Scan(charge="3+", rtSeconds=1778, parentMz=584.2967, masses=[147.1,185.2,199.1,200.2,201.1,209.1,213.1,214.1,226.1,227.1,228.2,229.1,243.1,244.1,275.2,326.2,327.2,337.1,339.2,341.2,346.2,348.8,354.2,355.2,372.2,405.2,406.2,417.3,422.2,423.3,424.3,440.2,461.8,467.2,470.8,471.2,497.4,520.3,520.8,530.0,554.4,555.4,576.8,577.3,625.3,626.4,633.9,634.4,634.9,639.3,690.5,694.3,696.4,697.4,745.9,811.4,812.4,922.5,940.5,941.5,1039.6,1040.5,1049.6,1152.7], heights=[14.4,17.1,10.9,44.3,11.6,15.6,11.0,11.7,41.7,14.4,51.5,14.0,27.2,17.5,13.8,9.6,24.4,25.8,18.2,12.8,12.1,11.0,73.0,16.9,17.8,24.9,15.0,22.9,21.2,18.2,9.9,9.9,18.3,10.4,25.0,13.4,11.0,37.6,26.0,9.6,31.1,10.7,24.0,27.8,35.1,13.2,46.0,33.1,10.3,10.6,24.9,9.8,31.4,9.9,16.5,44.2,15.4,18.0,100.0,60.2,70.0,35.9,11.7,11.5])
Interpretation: ENQINLVEDAAHAAGAK
Probability correct: 99%
Modified residues: none
Elemental formula: C73H119N23O27
Share of listed intensity explained: 54%
Bonds covered: 11 of 16
Protein's organism: Nitrosopumilus maritimus
Observed mass: 1749.868 Da
Order not shown by the fragments: E1-Q3, V7-D9, G15-A16
Matched peaks: 147.1 [y1] | 200.2 [y2-H2O] | 226.1 [b2-H2O] | 275.2 [y3] | 346.2 [y4] | 348.8 [y8++] | 354.2 [b3-H2O] | 372.2 [b3] | 417.3 [y5] | 461.8 [b8-H2O++ or y10-H2O++] | 467.2 [b4-H2O] | 470.8 [y10++ or b8++] | 520.3 [y11++] | 554.4 [y6] | 555.4 [y6 13C] | 576.8 [y12++] | 625.3 [y7] | 626.4 [y7 13C] | 633.9 [y13++] | 690.5 [y14++] | 694.3 [b13-H2O++ or b6-H2O] | 696.4 [y8] | 697.4 [y8 13C] | 922.5 [b8-H2O or y10-H2O] | 940.5 [y10 or b8] | 1039.6 [y11] | 1040.5 [y11 13C] | 1152.7 [y12]

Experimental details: Taxonomy: Nitrosopumilus maritimus SCM1. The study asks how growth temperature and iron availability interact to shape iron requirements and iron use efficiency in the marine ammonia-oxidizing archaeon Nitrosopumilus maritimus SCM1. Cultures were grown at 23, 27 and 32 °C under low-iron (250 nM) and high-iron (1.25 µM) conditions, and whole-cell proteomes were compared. Sample conditions: strain: SCM1; material: whole cells; medium: trace metal clean medium with 1 mM ammonia. Cleaved with trypsin. Instrument = Orbitrap Fusion. MS2 resolution: low (0.5 m/z tolerance).